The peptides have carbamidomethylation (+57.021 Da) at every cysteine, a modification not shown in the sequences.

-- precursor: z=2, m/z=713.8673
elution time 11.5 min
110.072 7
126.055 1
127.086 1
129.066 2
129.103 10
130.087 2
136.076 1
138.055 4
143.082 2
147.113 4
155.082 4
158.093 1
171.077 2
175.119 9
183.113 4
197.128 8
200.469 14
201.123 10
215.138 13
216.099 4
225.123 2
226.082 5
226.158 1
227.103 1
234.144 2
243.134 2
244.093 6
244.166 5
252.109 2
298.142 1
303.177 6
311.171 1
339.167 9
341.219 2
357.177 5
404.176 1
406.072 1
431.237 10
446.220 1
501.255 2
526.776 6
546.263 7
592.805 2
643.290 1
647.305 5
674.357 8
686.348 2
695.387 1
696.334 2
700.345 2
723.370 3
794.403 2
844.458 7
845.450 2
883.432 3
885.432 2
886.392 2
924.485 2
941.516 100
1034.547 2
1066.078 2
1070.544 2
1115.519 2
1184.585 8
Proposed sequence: EINEPGLKDQQR, near certain
Elemental formula: C59H99N19O22
Theoretical neutral mass: 1425.7212 Da
Cleavages seen: 9 of 11
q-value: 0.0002
Protein: SUMO-activating enzyme subunit (409191, A0A7M7GWB3)
Organism: Apis mellifera
Measured neutral mass: 1425.720 Da
Residues the ladder does not order: E1-I2, G6-L7
Peak assignments:
110.072 7 <unassigned>
126.055 1 <unassigned>
127.086 1 <int. PG-CO>
129.066 2 <unassigned>
129.103 10 <unassigned>
130.087 2 <unassigned>
136.076 1 <unassigned>
138.055 4 <unassigned>
143.082 2 <unassigned>
147.113 4 <unassigned>
155.082 4 <int. PG>
158.093 1 <y1-NH3>
171.077 2 <unassigned>
175.119 9 <y1>
183.113 4 <unassigned>
197.128 8 <unassigned>
200.469 14 <unassigned>
201.123 10 <unassigned>
215.138 13 <a2>
216.099 4 <int. NE-CO>
225.123 2 <b2-H2O>
226.082 5 <int. NE-H2O>
226.158 1 <unassigned>
227.103 1 <int. EP>
234.144 2 <unassigned>
243.134 2 <b2>
244.093 6 <int. NE>
244.166 5 <unassigned>
252.109 2 <unassigned>
298.142 1 <unassigned>
303.177 6 <y2>
311.171 1 <unassigned>
339.167 9 <b3-H2O>
341.219 2 <unassigned>
357.177 5 <b3>
404.176 1 <unassigned>
406.072 1 <unassigned>
431.237 10 <y3>
446.220 1 <unassigned>
501.255 2 <unassigned>
526.776 6 <y9-H2O^2>
546.263 7 <y4>
592.805 2 <y10^2>
643.290 1 <unassigned>
647.305 5 <unassigned>
674.357 8 <y5>
686.348 2 <unassigned>
695.387 1 <unassigned>
696.334 2 <unassigned>
700.345 2 <unassigned>
723.370 3 <unassigned>
794.403 2 <unassigned>
844.458 7 <y7>
845.450 2 <unassigned>
883.432 3 <unassigned>
885.432 2 <unassigned>
886.392 2 <unassigned>
924.485 2 <y8-NH3>
941.516 100 <y8>
1034.547 2 <unassigned>
1066.078 2 <unassigned>
1070.544 2 <unassigned>
1115.519 2 <unassigned>
1184.585 8 <unassigned>

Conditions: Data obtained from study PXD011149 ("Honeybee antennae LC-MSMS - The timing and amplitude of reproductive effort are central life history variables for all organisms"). Biological source: Apis mellifera. enzyme=trypsin. MS used: Q Exactive.